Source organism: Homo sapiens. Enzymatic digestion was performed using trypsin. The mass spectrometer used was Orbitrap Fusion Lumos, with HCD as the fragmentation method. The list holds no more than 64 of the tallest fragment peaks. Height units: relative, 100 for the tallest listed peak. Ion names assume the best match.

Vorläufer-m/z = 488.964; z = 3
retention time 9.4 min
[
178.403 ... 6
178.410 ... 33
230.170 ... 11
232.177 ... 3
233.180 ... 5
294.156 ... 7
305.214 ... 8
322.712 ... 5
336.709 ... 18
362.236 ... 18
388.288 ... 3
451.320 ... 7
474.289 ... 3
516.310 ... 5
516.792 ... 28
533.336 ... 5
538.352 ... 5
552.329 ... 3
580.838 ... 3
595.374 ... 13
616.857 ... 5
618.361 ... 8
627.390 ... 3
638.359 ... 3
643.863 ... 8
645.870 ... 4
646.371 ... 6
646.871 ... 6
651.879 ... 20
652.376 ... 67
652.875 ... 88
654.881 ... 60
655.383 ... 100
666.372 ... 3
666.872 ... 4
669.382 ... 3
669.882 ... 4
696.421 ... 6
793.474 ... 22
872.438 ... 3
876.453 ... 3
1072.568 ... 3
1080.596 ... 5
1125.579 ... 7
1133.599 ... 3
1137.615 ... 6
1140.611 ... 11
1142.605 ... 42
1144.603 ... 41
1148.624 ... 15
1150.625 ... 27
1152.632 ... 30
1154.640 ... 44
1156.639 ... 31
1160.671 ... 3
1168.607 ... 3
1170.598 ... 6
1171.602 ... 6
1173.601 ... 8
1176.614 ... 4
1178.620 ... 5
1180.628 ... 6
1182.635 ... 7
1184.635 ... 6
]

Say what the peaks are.
intact tag = 305.214, b4^2+ = 336.709, b1 = 362.236, y1 = 451.320, b3 = 516.310, y2 = 538.352, y8^2+ = 552.329, y3 = 595.374, b4-NH3 = 655.383, y4 = 696.421, y5 = 793.474

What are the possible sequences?
[+304.2071]-GPGRPTGSK[+304.2071] (high)

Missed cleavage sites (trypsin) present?
Missed cleavages: none.